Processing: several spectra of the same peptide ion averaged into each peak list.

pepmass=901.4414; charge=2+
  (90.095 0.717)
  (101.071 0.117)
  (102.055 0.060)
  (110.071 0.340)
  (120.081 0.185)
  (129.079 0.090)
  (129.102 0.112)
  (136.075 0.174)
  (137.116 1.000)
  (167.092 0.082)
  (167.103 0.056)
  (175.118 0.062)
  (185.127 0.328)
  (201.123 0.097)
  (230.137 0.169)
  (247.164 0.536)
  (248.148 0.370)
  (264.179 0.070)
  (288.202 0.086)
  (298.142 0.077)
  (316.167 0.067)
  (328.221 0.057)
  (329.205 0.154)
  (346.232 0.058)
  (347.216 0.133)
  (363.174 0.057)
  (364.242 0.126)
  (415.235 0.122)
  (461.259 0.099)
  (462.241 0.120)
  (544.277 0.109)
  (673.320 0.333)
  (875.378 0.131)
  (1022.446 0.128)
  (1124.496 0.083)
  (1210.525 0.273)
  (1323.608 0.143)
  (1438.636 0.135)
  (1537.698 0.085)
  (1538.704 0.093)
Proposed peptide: QK(+8.01)VDLSTFSDEEVMR(+10.01) (secure, 99%)
Mods: a heavy SILAC label on K2 and a heavy SILAC label on R15 | Molecular formula: C63[13C]12H122N14[15N]6O28S | Calculated monoisotopic mass: 1800.8683 Da | Matched intensity: 53% | Taxon: Escherichia coli
Peak assignments: a1 at 101.071, imm. E at 102.055, imm. F at 120.081, y1 at 185.127, int(LS) at 201.123, b2-H2O at 247.164, b2-NH3 at 248.148, y2 at 316.167, b3-H2O at 346.232, b3-NH3 at 347.216, b3 at 364.242, y3 at 415.235, b4-H2O at 461.259, b4-NH3 at 462.241, y4 at 544.277, y5 at 673.320, y7 at 875.378, y8 at 1022.446, y10 at 1210.525, y11 at 1323.608, y12 at 1438.636, y13 at 1537.698, y13 isotope at 1538.704

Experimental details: This one is from Escherichia coli. Frag. method: HCD.